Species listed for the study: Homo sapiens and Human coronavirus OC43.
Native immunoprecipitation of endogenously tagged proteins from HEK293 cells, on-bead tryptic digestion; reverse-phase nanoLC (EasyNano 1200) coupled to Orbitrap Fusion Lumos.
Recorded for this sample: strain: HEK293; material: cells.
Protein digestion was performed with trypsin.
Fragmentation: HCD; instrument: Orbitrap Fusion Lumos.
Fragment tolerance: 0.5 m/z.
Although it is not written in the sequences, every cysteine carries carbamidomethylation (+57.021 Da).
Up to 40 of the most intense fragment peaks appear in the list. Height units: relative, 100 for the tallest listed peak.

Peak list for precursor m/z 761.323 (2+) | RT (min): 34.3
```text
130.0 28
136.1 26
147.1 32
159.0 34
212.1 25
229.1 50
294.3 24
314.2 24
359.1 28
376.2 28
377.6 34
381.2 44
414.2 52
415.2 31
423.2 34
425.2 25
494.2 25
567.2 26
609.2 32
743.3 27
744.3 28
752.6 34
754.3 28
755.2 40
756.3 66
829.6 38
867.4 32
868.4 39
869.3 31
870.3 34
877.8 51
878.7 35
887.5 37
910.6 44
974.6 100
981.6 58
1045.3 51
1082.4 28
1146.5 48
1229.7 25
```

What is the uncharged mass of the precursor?
Evaluating 2 × (m/z − 1.00728) gives 1520.631 Da.

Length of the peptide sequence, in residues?
13 residues in total.

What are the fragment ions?
y1 at 147.1; y2 at 294.3; y3 at 381.2; y4 at 494.2; y5 at 609.2; y6 at 756.3; y7 at 887.5; y8 at 974.6; y9 at 1045.3; y10 at 1146.5; b2 at 229.1; b3 at 376.2; y1-17 at 130.0; b2-17 at 212.1; b3-17 at 359.1; prec-18(2+) at 752.6

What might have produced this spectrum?
NNM[+15.9949]TASMFDLSM[+15.9949]K (almost certain)